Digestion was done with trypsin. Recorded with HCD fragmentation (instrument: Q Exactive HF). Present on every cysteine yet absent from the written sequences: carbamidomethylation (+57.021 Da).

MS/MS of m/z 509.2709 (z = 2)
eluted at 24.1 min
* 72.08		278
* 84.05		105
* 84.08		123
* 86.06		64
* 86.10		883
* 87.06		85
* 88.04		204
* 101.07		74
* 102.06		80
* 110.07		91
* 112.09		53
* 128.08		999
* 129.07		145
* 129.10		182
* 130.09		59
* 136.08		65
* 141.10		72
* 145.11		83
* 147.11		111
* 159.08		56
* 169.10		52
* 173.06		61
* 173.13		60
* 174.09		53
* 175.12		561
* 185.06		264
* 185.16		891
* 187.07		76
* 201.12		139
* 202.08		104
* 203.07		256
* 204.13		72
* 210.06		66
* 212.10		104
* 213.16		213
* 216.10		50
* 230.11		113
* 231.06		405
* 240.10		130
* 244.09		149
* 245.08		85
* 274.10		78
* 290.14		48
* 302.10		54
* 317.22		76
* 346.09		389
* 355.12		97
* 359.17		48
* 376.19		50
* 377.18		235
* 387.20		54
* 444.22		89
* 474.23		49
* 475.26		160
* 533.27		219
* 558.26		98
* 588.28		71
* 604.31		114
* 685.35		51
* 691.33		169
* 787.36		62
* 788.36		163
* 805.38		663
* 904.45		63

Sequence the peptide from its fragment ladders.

Precursor m/z 509.2709, charge 2+, neutral mass 1016.527 Da.

y series read C-terminus first; origin at water plus a proton (19.018):
y1 175.12: +156.10 = R
y3 376.19: +201.07 = perhaps N + S (order unknown)
y4 475.26: +99.07 = V
y5 604.31: +129.05 = E
y6 691.33: +87.02 = S
y7 805.38: +114.05 = N
y8 904.45: +99.07 = V
Subtract the last y ion from the whole peptide (MH+): 113.08 = L/I

Partial sequence: LVNSEV(201.07 Da)R. L is written for L/I.

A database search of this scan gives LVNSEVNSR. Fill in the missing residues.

NS accounts for the 201.07 gap (calc. 201.075).
Total: 1016.525 Da calculated, 1016.527 Da from the precursor.

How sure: 0.99
Matched peaks: 185.16 a2, 86.10 imm. L/I, 805.38 y7, 175.12 y1, 72.08 imm. V, 213.16 b2, 691.33 y6, 788.36 y7-17, 475.26 y4, 604.31 y5, 84.05 imm. E-18, 202.08 internal-NS, 444.22 y8-17^2, 87.06 imm. N, 102.06 imm. E, 904.45 y8, 787.36 y7-18, 112.09 imm. R-17, 174.09 internal-NS-28, 376.19 y3, 359.17 y3-17